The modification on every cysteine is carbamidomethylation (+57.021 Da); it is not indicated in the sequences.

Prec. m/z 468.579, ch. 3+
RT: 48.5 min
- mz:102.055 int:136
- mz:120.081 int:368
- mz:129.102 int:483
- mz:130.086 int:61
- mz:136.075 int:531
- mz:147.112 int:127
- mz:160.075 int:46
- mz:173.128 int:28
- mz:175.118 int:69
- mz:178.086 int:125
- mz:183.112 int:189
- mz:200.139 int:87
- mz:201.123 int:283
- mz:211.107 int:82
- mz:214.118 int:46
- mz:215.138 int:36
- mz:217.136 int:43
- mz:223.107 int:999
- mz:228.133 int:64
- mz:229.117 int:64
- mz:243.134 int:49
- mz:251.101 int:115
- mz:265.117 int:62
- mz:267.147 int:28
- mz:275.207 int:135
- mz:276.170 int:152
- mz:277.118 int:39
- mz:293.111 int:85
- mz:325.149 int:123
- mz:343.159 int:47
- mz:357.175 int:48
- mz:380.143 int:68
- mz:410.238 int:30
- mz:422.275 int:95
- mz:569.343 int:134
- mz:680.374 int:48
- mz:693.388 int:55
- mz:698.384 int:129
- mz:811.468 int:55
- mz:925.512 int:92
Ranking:
1. SYEVNIEFFKK, very strong
Modified residues: none
Monoisotopic mass: 1402.7133 Da
Share of listed intensity explained: 89%
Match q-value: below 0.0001
Species: Phaeodactylum tricornutum
Stretches of unproven order: S1-Y2
Fragment ions: 102.055 = imm. E; 120.081 = imm. F; 129.102 = y1-H2O; 130.086 = y1-NH3; 136.075 = imm. Y; 147.112 = y1; 200.139 = int NI-CO; 201.123 = int EV-CO; 211.107 = int EV-H2O; 214.118 = int VN; 215.138 = int IE-CO; 223.107 = a2; 228.133 = int NI; 229.117 = int EV; 243.134 = int IE; 251.101 = b2; 265.117 = int YE-CO; 275.207 = y2; 276.170 = int FK; 277.118 = int EF; 293.111 = int YE; 325.149 = int EVN-H2O; 343.159 = int EVN; 357.175 = int NIE; 380.143 = b3; 422.275 = y3; 569.343 = y4; 680.374 = y5-H2O; 698.384 = y5; 811.468 = y6; 925.512 = y7

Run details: The sample was sourced from Phaeodactylum tricornutum. Sample details: material: cells. The peptides come from proteins digested with trypsin. Acquired on Q Exactive Plus.